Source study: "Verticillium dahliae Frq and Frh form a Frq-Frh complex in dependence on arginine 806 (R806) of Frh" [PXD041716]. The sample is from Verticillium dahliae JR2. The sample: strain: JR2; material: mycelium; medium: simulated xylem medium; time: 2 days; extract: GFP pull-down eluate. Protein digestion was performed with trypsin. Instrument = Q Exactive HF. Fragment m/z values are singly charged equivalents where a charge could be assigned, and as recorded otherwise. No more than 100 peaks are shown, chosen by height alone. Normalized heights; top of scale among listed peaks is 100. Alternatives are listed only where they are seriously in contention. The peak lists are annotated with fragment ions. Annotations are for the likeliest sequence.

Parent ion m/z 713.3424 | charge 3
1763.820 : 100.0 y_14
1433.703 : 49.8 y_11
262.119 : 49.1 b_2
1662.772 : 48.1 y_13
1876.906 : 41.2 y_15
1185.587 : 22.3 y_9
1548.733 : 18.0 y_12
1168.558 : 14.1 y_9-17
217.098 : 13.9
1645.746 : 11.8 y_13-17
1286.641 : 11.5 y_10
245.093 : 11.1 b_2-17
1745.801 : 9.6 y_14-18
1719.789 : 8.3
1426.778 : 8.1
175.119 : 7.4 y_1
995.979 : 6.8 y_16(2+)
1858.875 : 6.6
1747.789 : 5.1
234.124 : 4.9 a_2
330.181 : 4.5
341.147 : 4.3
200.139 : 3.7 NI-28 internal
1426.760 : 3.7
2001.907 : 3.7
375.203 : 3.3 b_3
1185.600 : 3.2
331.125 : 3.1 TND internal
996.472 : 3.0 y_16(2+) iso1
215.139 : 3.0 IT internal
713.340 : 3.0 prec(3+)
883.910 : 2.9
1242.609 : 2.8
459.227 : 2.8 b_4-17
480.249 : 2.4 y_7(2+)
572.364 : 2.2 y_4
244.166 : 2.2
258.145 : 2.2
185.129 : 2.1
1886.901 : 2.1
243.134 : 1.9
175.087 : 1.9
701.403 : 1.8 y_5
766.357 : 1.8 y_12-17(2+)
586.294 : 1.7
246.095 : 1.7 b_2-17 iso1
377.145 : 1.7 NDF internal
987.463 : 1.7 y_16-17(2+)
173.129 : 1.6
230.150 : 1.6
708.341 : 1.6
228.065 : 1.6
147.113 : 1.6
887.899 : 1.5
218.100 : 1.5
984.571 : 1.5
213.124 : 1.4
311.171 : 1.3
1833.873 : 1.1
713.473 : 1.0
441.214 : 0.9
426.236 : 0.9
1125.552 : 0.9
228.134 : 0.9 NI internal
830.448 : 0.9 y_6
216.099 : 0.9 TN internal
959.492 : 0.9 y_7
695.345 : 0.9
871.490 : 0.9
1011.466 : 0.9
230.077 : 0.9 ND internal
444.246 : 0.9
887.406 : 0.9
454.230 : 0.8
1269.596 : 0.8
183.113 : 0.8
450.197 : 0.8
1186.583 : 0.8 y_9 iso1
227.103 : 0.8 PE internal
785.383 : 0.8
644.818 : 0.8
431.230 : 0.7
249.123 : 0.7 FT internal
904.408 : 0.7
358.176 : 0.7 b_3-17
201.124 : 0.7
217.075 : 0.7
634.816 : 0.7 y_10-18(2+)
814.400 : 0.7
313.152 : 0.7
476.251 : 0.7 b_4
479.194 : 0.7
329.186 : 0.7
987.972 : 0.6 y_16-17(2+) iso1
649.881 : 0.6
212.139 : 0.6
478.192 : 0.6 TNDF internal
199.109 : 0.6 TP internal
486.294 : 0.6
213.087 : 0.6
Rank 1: FNITNDFTPEEEEQIRR
Conf.: 99%
Modified residues: none | Error: -1.0 ppm | Bond coverage: 13 of 16 | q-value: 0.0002 | Protein: E3 ubiquitin ligase complex SCF subunit (BJF96_g1780, A0A2J8FKD4) | Position in protein: 145-161 | Taxon: Verticillium dahliae | Neutral mass: 2137.005 Da | Peptide ends: one end was not made by the enzyme